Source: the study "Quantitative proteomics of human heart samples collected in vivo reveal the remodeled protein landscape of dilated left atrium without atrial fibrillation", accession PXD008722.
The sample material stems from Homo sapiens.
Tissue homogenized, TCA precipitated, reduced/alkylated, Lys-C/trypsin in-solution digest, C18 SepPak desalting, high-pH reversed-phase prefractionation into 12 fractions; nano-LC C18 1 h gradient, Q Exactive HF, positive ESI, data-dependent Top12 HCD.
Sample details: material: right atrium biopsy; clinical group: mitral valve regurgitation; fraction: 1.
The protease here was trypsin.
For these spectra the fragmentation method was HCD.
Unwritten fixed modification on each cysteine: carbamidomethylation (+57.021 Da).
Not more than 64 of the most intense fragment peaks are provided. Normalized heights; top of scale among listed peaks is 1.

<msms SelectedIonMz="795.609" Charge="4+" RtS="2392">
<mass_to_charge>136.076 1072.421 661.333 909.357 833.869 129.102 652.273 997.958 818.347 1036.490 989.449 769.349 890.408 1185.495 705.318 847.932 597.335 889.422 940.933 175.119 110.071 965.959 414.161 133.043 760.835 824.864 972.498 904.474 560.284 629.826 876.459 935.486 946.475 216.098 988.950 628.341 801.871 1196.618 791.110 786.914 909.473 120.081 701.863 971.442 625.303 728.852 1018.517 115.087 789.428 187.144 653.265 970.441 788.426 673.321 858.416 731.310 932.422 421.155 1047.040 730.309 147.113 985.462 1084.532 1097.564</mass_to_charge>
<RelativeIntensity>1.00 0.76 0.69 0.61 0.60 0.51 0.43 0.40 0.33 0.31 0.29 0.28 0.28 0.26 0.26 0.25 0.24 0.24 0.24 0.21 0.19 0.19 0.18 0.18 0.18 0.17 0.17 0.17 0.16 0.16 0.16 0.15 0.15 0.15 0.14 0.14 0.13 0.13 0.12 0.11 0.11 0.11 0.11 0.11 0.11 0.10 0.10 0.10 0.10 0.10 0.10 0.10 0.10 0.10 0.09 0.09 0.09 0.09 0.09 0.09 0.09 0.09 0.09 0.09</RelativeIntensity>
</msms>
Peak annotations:
175.119	y1
661.333	y5
789.428	y6
876.459	y7
1036.490	y8
625.303	y10 2+
705.318	y11 2+
769.349	y12 2+
833.869	y13 2+
890.408	y14 2+
940.933	y15 2+
997.958	y16 2+
652.273	b5
909.357	b7
1072.421	b8
1185.495	b9
597.335	y5-CH4SO
673.321	y11-CH4SO 2+
760.835	y12-NH3 2+
801.871	y13-CH4SO 2+
824.864	y13-H2O 2+
858.416	y14-CH4SO 2+
932.422	y15-NH3 2+
965.959	y16-CH4SO 2+
988.950	y16-H2O 2+
989.449	y16-NH3 2+
731.310	b6-H2O
791.110	precursor-H2O 4+
216.098	internal-NT
421.155	internal-PCY
133.043	Imm-C(cam)
136.076	Imm-Y
Match: KAYCEPCYINTLEQCNVCSKPIM(ox)ER
Estimated probability: 99%
Mods: oxidation on M23 | Monoisotopic mass: 3178.4014 Da | Share of listed intensity explained: 65% | Cleavages seen: 15 of 24 | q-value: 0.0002 | Taxon: Homo sapiens | Measured neutral mass: 3178.407 Da | Order taken from the database: K1-E5, P6-C7, N16-V17, P21-E24